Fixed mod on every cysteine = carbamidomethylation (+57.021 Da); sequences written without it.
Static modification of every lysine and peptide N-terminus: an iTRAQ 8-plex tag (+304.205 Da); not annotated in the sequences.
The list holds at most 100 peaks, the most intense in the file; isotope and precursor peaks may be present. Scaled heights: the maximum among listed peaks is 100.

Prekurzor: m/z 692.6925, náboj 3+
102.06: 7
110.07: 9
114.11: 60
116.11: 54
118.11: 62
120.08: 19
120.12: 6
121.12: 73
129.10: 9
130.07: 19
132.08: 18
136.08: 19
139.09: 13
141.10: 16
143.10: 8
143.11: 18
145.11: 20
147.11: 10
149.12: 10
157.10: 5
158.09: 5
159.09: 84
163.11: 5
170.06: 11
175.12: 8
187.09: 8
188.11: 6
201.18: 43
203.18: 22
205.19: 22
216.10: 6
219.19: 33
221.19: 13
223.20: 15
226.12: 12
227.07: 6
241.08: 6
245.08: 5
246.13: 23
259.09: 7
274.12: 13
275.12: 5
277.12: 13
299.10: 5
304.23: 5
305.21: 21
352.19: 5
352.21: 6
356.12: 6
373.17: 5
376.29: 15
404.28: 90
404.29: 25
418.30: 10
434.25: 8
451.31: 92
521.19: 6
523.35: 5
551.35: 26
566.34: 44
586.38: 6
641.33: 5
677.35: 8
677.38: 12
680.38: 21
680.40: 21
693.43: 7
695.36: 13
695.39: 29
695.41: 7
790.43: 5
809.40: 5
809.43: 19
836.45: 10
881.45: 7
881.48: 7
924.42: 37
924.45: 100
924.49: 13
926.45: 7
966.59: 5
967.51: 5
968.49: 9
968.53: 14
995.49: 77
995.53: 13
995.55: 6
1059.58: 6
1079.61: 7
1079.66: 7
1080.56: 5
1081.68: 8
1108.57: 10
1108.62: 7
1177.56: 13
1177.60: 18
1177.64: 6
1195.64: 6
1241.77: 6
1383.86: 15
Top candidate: VFEEDALSWEDK
Confidence in the match: 0.99
Mods: only the fixed ones; Elemental formula: C80[13C]14H142N20[15N]2O30; Monoisotopic mass: 2075.0673 Da; Error: -5.6 ppm; Intensity explained: 54%; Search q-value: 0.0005; Measured neutral mass: 2075.056 Da
Fragment matches:
y1 451.31
y2 566.34
y3 695.39
y4 881.45
y5 968.49
b1 404.28
b2 551.35
b3 680.40
b4 809.43
b5 924.45
b6 995.49
b7 1108.57
b8 1195.64
y3-H2O 677.38
b8-H2O 1177.60
a1 376.29
a2 523.35
internal EE-H2O 241.08
internal ED 245.08
internal EE 259.09
internal FEED 521.19
imm(W) 159.09
tag ion 305.21
reporter 114.11
reporter 116.11
reporter 118.11
reporter 120.12
reporter 121.12

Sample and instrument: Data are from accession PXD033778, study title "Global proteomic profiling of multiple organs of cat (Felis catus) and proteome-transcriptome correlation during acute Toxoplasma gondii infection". Organism(s): Felis catus. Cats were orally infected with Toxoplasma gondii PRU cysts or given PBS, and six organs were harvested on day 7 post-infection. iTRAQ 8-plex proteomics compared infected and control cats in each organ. Experimental condition: time: 7 days post-infection. The enzyme used for digestion was trypsin. Tandem mass spectra were obtained on TripleTOF 5600.